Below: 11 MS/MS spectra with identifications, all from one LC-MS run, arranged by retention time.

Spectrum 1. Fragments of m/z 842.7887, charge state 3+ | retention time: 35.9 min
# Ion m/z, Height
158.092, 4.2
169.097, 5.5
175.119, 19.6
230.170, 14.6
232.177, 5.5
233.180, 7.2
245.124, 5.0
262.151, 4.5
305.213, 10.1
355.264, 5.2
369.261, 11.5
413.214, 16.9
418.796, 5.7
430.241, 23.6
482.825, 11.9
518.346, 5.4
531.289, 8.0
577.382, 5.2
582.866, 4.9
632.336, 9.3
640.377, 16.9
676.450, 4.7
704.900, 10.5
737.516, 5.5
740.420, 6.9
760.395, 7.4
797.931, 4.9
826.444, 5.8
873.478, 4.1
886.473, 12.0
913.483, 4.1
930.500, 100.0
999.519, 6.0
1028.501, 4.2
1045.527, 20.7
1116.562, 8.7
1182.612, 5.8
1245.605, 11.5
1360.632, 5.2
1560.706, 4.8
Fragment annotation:
- 175.119: y1
- 262.151: y2
- 430.241: y4
- 531.289: y5
- 632.336: y6
- 760.395: y7
- 873.478: y8
- 930.500: y9
- 1045.527: y10
- 1116.562: y11
- 1245.605: y12
- 1360.632: y13
- 1560.706: y15
- 737.516: b1
- 369.261: b1 2+
- 418.796: b2 2+
- 482.825: b3 2+
- 518.346: b4 2+
- 582.866: b5 2+
- 640.377: b6 2+
- 704.900: b7 2+
- 740.420: b8 2+
- 797.931: b9 2+
- 826.444: b10 2+
- 158.092: y1-NH3
- 245.124: y2-NH3
- 413.214: y4-NH3
- 1028.501: y10-NH3
- 169.097: int. PA
- 305.213: whole tag
Plausible peptides: {"[+304.2071]-K[+304.2071]VQAEDEAN[+0.9840]GLQTTPASR picked at isotope +2": 0.90}
Matched intensity: 84%; Organism: Homo sapiens

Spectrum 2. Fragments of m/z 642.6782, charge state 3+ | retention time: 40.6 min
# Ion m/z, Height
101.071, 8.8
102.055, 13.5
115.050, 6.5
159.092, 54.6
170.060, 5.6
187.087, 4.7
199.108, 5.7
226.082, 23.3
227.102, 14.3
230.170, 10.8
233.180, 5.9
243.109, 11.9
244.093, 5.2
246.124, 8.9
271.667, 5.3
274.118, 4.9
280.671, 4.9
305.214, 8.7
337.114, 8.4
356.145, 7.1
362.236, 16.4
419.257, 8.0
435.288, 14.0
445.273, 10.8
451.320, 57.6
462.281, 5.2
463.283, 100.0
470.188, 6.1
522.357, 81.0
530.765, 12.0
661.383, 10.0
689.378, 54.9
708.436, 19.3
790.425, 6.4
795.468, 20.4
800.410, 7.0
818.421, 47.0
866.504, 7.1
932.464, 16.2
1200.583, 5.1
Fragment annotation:
- 451.320: y1
- 522.357: y2
- 708.436: y3
- 795.468: y4
- 866.504: y5
- 362.236: b1
- 463.283: b2
- 689.378: b4
- 818.421: b5
- 932.464: b6
- 445.273: b2-H2O
- 800.410: b5-H2O
- 1200.583: b9-H2O
- 435.288: a2
- 661.383: a4
- 790.425: a5
- 199.108: int. TP
- 226.082: int. EN-H2O
- 227.102: int. PE
- 243.109: int. NQ
- 244.093: int. EN
- 246.124: int. SW-CO
- 274.118: int. SW
- 356.145: int. PEE
- 470.188: int. PEEN
- 101.071: Q immonium
- 102.055: E immonium
- 159.092: W immonium
- 305.214: whole tag
Plausible peptides: {"[+304.2071]-GTPEENQASWAK[+304.2071]": 0.99}
Matched intensity: 89%; Organism: Homo sapiens; Peptide ends: one end was not made by the enzyme

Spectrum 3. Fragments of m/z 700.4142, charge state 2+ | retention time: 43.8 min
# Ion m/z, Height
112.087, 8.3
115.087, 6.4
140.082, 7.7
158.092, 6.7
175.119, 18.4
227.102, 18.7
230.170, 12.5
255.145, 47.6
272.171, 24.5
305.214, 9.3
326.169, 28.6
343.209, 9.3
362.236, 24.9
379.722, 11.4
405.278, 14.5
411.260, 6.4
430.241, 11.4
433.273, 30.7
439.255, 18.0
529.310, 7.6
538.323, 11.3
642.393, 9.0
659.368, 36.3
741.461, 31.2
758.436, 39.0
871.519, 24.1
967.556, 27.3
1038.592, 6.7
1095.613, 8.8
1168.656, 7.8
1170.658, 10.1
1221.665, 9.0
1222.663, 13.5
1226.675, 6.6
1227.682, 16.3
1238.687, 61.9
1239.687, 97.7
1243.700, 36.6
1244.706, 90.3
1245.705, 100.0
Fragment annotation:
- 175.119: y1
- 272.171: y2
- 343.209: y3
- 430.241: y4
- 529.310: y5
- 642.393: y6
- 741.461: y7
- 967.556: y9
- 1038.592: y10
- 362.236: b1
- 433.273: b2
- 659.368: b4
- 758.436: b5
- 871.519: b6
- 158.092: y1-NH3
- 255.145: y2-NH3
- 405.278: a2
- 326.169: int. PEV
- 439.255: int. PEVL
- 538.323: int. PEVLV
- 112.087: R-NH3 immonium
- 305.214: whole tag
Plausible peptides: {"[+304.2071]-GAPEVLVSAPR": 0.99}
Matched intensity: 46%; Organism: Homo sapiens; Peptide ends: one end was not made by the enzyme

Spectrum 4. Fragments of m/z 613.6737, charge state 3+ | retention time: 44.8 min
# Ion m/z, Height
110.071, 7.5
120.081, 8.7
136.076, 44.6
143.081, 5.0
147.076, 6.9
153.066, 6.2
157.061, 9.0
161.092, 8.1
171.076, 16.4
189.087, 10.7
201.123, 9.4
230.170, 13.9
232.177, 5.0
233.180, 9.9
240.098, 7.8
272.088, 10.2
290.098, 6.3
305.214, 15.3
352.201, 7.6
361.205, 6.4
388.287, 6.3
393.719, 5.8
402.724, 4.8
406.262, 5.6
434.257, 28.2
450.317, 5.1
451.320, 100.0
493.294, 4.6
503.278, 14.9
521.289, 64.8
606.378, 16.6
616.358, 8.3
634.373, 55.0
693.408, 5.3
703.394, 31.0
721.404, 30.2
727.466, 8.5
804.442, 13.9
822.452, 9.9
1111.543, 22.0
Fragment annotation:
- 451.320: y1
- 727.466: y3
- 434.257: b1
- 521.289: b2
- 634.373: b3
- 721.404: b4
- 822.452: b5
- 1111.543: b8
- 503.278: b2-H2O
- 616.358: b3-H2O
- 703.394: b4-H2O
- 804.442: b5-H2O
- 406.262: a1
- 493.294: a2
- 606.378: a3
- 693.408: a4
- 161.092: int. ST-CO
- 171.076: int. ST-H2O
- 189.087: int. ST
- 201.123: int. SL
- 272.088: int. SSD-H2O
- 290.098: int. SSD
- 136.076: Y immonium
- 305.214: whole tag
Plausible peptides: {"[+304.2071]-ESLSTSSDLYK[+304.2071] picked at isotope +1": 0.99}
Matched intensity: 82%; Organism: Homo sapiens

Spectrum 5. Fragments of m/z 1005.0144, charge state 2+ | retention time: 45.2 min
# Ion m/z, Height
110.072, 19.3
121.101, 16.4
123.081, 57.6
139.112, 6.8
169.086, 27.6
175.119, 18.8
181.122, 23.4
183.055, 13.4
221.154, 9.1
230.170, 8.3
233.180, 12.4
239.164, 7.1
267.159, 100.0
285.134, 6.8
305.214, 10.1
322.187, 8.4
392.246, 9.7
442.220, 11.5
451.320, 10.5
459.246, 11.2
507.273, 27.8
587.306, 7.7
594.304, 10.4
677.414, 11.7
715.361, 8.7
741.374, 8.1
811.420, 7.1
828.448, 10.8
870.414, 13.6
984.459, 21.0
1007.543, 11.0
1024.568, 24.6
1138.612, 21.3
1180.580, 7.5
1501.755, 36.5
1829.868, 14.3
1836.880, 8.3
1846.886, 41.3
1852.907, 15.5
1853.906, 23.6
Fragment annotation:
- 175.119: y1
- 322.187: y2
- 459.246: y3
- 587.306: y4
- 715.361: y5
- 828.448: y6
- 1024.568: y8
- 1138.612: y9
- 1501.755: y12
- 392.246: b1
- 507.273: b2
- 594.304: b3
- 741.374: b4
- 870.414: b5
- 984.459: b6
- 1180.580: b8
- 442.220: y3-NH3
- 811.420: y6-NH3
- 1007.543: y8-NH3
- 285.134: int. HF
- 110.072: H immonium
- 305.214: whole tag
Plausible peptides: {"[+304.2071]-SDSFENPVLQQHFR picked at isotope +1": 0.99}
Matched intensity: 43%; Organism: Homo sapiens

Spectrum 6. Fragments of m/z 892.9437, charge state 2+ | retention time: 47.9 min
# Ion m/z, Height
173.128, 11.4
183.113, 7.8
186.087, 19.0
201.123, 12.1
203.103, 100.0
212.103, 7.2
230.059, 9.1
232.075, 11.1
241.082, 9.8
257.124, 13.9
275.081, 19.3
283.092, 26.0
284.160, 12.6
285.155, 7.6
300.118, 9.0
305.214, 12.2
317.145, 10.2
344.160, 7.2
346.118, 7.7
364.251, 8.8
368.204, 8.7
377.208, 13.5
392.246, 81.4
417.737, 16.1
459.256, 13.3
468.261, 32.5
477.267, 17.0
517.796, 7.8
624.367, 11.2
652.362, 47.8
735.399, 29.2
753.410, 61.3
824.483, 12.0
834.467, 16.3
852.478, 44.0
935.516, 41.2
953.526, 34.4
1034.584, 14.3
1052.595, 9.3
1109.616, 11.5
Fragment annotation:
- 203.103: y2
- 317.145: y3
- 392.246: b1
- 652.362: b3
- 753.410: b4
- 852.478: b5
- 953.526: b6
- 1052.595: b7
- 1109.616: b8
- 300.118: y3-NH3
- 735.399: b4-H2O
- 834.467: b5-H2O
- 935.516: b6-H2O
- 1034.584: b7-H2O
- 364.251: a1
- 624.367: a3
- 824.483: a5
- 173.128: int. TV-CO
- 183.113: int. TV-H2O
- 186.087: int. GQ
- 201.123: int. TV
- 212.103: int. NP
- 232.075: int. AC[+57.0215]
- 257.124: int. GQA
- 275.081: int. C[+57.0215]N
- 285.155: int. VGQ
- 346.118: int. AC[+57.0215]N
- 305.214: whole tag
Plausible peptides: {"[+304.2071]-SPYTVTVGQAC[+57.0215]NPS": 0.99}
Matched intensity: 79%; Organism: Homo sapiens; Peptide ends: one end was not made by the enzyme

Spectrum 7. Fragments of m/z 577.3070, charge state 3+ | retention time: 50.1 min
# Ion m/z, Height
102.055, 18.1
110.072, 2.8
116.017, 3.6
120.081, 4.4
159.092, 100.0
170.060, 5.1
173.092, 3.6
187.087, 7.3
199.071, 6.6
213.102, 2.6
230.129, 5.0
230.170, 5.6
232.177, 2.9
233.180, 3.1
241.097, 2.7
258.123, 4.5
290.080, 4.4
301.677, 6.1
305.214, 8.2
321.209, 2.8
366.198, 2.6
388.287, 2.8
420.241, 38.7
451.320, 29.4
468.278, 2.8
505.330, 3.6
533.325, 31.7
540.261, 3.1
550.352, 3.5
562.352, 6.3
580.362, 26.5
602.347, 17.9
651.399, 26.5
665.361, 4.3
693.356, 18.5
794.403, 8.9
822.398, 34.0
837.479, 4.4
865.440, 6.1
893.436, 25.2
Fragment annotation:
- 451.320: y1
- 580.362: y2
- 651.399: y3
- 837.479: y4
- 420.241: b1
- 533.325: b2
- 693.356: b3
- 822.398: b4
- 893.436: b5
- 562.352: y2-H2O
- 505.330: a2
- 665.361: a3
- 794.403: a4
- 865.440: a5
- 230.129: int. AW-CO
- 258.123: int. AW
- 290.080: int. C[+57.0215]E
- 102.055: E immonium
- 159.092: W immonium
- 305.214: whole tag
Plausible peptides: {"[+304.2071]-DIC[+57.0215]EAWAEK[+304.2071]": 0.99}
Matched intensity: 81%; Organism: Homo sapiens; Peptide ends: one end was not made by the enzyme

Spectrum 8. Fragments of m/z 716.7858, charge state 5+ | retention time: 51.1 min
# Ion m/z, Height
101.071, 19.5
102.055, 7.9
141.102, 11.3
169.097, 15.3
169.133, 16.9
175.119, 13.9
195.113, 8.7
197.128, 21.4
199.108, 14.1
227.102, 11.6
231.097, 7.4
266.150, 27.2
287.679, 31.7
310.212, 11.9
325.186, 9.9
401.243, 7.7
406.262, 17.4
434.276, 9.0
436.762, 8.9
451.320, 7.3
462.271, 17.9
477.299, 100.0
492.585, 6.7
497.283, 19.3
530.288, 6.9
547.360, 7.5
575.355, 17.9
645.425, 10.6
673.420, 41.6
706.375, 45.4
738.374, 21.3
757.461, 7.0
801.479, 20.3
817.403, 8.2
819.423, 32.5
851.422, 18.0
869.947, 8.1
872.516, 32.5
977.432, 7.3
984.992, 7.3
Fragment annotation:
- 175.119: y1
- 497.283: y5
- 530.288: y10 2+
- 738.374: y14 2+
- 492.585: y14 3+
- 851.422: y16 2+
- 406.262: b1
- 477.299: b2
- 673.420: b4
- 801.479: b5
- 872.516: b6
- 706.375: y14-CH4SO 2+
- 819.423: y16-CH4SO 2+
- 645.425: a4
- 141.102: int. AP-CO
- 169.097: int. AP
- 169.133: int. PV-CO
- 195.113: int. PP
- 197.128: int. PV
- 199.108: int. TP
- 227.102: int. PE
- 231.097: int. TE
- 266.150: int. APP
- 310.212: int. PVI
- 325.186: int. PVQ
- 462.271: int. PPAPV
- 575.355: int. PPAPVI
- 101.071: Q immonium
- 102.055: E immonium
Plausible peptides: {"[+304.2071]-TAPVQAPPAPVIVTETPEPAM[+15.9949]TSGVYRPPGAR picked at isotope +2": 0.90}
Matched intensity: 85%; Organism: Homo sapiens

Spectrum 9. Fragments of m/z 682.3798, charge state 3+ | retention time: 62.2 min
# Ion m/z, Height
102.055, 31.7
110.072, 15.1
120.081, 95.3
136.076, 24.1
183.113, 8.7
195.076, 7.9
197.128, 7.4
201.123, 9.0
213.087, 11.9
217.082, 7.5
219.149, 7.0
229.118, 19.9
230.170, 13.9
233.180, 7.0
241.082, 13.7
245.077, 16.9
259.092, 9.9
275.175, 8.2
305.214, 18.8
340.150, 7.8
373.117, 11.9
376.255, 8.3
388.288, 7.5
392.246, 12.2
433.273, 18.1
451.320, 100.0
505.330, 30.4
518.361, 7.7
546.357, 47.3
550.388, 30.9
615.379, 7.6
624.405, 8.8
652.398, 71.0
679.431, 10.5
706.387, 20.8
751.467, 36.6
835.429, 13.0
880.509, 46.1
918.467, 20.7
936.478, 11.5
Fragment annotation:
- 451.320: y1
- 550.388: y2
- 679.431: y3
- 392.246: b1
- 505.330: b2
- 652.398: b3
- 751.467: b4
- 880.509: b5
- 624.405: a3
- 201.123: int. VE-CO
- 217.082: int. DE-CO
- 229.118: int. VE
- 241.082: int. EE-H2O
- 245.077: int. DE
- 259.092: int. EE
- 102.055: E immonium
- 120.081: F immonium
- 305.214: whole tag
Plausible peptides: {"[+304.2071]-SLFVELDEEEVK[+304.2071]": 0.99}
Matched intensity: 66%; Organism: Homo sapiens; Peptide ends: one end was not made by the enzyme

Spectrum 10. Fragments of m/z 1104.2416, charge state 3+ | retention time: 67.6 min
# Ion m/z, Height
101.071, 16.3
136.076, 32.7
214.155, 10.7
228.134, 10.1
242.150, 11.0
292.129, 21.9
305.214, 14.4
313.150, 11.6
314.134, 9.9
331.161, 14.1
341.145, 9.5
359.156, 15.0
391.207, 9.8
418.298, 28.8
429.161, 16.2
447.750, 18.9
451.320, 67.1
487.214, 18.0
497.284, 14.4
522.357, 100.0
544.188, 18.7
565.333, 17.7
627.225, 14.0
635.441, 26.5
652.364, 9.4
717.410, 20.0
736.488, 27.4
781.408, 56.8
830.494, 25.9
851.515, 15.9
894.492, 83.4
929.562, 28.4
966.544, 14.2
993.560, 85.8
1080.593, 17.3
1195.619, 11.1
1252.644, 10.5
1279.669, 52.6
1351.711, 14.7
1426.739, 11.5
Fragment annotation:
- 451.320: y1
- 522.357: y2
- 635.441: y3
- 736.488: y4
- 851.515: y5
- 966.544: y6
- 1279.669: y9
- 1426.739: y10
- 418.298: b1
- 565.333: b2
- 652.364: b3
- 781.408: b4
- 894.492: b5
- 993.560: b6
- 1080.593: b7
- 1195.619: b8
- 1252.644: b9
- 1351.711: b10
- 717.410: b4-CH4SO
- 830.494: b5-CH4SO
- 929.562: b6-CH4SO
- 214.155: int. QI-CO
- 228.134: int. VQ
- 242.150: int. QI
- 292.129: int. YQ
- 314.134: int. PTD
- 359.156: int. VSN[+0.9840]G
- 429.161: int. PTDD
- 544.188: int. PTDDD
- 101.071: Q immonium
- 136.076: Y immonium
- 305.214: whole tag
Plausible peptides: {"[+304.2071]-LM[+15.9949]SELVSN[+0.9840]GVQIYQFPTDDDTIAK[+304.2071] picked at isotope +1": 0.90}
Matched intensity: 89%; Organism: Homo sapiens

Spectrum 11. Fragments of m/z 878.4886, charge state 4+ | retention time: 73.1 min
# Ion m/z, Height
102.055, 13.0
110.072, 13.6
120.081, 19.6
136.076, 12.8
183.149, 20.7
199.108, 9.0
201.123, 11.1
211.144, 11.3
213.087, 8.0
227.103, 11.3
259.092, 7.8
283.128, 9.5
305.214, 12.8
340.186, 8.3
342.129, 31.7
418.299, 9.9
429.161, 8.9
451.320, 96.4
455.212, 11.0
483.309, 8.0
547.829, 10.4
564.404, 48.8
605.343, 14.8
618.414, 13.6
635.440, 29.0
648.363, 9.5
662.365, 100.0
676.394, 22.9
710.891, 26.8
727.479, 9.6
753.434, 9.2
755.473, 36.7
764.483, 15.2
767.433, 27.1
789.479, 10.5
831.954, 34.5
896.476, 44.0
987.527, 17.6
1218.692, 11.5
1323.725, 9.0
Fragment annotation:
- 451.320: y1
- 564.404: y2
- 635.440: y3
- 764.483: y4
- 1218.692: y8
- 418.299: b1
- 618.414: b3
- 755.473: b4
- 483.309: b6 2+
- 547.829: b7 2+
- 605.343: b8 2+
- 1323.725: b9
- 662.365: b9 2+
- 710.891: b10 2+
- 767.433: b11 2+
- 831.954: b12 2+
- 896.476: b13 2+
- 987.527: b15-H2O 2+
- 727.479: a4
- 183.149: int. PI-CO
- 199.108: int. PE-CO
- 201.123: int. SL
- 211.144: int. PI
- 227.103: int. PE
- 259.092: int. EE
- 340.186: int. PIE
- 342.129: int. PED
- 429.161: int. SPED
- 455.212: int. PIED
- 102.055: E immonium
- 110.072: H immonium
- 305.214: whole tag
Plausible peptides: {"[+304.2071]-ISLHPIEDNPIEEISVLSPEDLEAIK[+304.2071] picked at isotope +2": 0.99}
Matched intensity: 88%; Organism: Homo sapiens

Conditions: Origin (species): Homo sapiens. Time-resolved IMPRINTS-CETSA was used to profile changes in protein thermal stability and abundance in HEK293 cells treated with urolithin. Cells from three biological replicates treated with DMSO or urolithin for 30 min, 2 h, 6 h and 12 h were heated and multiplexed with TMT16 labels, and each multiplex was fractionated before LC-MS. Sample details: strain: HEK293; material: cells; fraction: 8. Peptides were produced with trypsin as the protease. For these measurements the instrument was Q Exactive and fragmentation was done by HCD.